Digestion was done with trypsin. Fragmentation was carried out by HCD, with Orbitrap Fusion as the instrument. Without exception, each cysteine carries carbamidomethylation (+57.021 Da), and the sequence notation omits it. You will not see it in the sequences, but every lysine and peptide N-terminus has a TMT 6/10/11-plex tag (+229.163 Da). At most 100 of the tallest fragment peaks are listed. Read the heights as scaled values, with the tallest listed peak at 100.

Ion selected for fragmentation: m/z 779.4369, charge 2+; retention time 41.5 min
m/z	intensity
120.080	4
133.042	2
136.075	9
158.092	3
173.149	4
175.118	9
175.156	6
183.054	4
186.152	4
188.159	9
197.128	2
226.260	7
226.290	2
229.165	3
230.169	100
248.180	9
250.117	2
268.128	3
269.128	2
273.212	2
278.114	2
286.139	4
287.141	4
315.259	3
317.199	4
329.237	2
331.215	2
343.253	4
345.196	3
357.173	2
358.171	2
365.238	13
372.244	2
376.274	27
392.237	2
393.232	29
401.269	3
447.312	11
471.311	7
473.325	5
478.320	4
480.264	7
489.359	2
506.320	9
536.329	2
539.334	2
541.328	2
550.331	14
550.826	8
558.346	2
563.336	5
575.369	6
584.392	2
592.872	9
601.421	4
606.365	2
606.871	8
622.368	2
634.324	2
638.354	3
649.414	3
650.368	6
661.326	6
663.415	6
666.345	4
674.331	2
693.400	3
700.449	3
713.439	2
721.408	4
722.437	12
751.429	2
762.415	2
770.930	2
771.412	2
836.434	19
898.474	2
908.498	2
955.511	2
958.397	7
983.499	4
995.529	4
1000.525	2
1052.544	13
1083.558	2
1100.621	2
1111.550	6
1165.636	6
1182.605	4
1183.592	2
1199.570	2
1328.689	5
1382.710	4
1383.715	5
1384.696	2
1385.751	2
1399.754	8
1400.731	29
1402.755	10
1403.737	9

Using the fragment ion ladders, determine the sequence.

Precursor m/z = 779.4369, charge = 2+, neutral mass = 1556.859 Da.

From a start of water plus a proton (19.018), the y ions read from the C-terminal end:
y1 376.274: +357.256 = K(+229.16)
y2 447.312: +71.038 = A
y3 575.369: +128.057 = Q
y4 722.437: +147.068 = F
y ion 908.498: +186.061 = a gap that may be W, or A + D, or E + G (this step gives no order)
y ion 995.529: +87.031 = S
y ion 1052.544: +57.015 = G
y ion 1165.636: +113.092 = L/I
Spacing between the final y ion and MH+: 392.23 = Y with the terminal +229.16

For the b series, read from the N-terminus and start from a proton (1.007):
b1 393.232: +392.225 = Y with the terminal +229.16
b2 506.320: +113.088 = L/I
b3 563.336: +57.016 = G
b4 650.368: +87.032 = S
b5 721.408: +71.040 = A
b6 836.434: +115.026 = D
b7 983.499: +147.065 = F
b8 1111.550: +128.051 = Q
b9 1182.605: +71.055 = A
Step from the final b ion to the whole peptide (MH+ - H2O): 357.25 = K(+229.16)

The peptide in the match is YIGSADFQAK, at 1556.860 Da by calculation. These steps cannot tell L from I.

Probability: 99%
Peak identities: 120.080 is imm F; 136.075 is imm Y; 230.169 is tag ion; 365.238 is a1+; 376.274 is y1+; 393.232 is b1+; 447.312 is y2+; 478.320 is a2+; 506.320 is b2+; 558.346 is y3-NH3+; 563.336 is b3+; 575.369 is y3+; 650.368 is b4+; 721.408 is b5+; 722.437 is y4+; 770.930 is precursor-NH3++; 836.434 is b6+; 908.498 is y6+; 955.511 is a7+; 983.499 is b7+; 995.529 is y7+; 1052.544 is y8+; 1083.558 is a8+; 1111.550 is b8+; 1165.636 is y9+; 1182.605 is b9+